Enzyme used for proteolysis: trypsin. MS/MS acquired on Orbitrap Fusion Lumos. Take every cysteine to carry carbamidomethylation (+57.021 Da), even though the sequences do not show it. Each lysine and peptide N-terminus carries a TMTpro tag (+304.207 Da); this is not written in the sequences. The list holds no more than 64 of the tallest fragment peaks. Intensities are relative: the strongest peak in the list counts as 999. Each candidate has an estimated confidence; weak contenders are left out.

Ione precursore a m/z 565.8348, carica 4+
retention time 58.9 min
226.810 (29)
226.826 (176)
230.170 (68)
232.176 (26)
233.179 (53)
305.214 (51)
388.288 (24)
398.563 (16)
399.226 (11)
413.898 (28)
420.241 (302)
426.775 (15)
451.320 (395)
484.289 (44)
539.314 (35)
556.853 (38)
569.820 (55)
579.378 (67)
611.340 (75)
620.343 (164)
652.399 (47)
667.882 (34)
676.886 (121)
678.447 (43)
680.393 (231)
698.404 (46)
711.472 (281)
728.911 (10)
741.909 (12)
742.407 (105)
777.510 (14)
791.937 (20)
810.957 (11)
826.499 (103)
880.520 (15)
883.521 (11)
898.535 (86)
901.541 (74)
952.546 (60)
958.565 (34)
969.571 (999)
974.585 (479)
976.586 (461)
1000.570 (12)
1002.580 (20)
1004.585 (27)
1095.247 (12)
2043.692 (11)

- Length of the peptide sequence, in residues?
  Length: 12 residues.

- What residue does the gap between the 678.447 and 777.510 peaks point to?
  The step is 99.063; valine (V) has residue mass 99.068 and matches it.

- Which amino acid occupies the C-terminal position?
  That is lysine (K).

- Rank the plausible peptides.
  KDDGNTIMVVQK
Confidence: confident

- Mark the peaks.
  451.320: y1, 620.343: b6 2+, 676.886: b7 2+, 742.407: b8 2+, 611.340: b6-H2O 2+, 579.378: y2, 569.820: b5 2+, 305.214: intact tag, 484.289: b3 2+, 678.447: y3, 667.882: b7-H2O 2+, 791.937: b9 2+, 426.775: b2 2+, 777.510: y4

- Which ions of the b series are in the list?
  b2, b3, b5, b6, b7, b8 and b9.

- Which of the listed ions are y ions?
  y1, y2, y3 and y4.

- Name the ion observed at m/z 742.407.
  m/z 742.407 = b8 2+; the first 8 residues (KDDGNTIM), charge 2+.

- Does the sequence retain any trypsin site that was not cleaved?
  It contains 1, located after K1.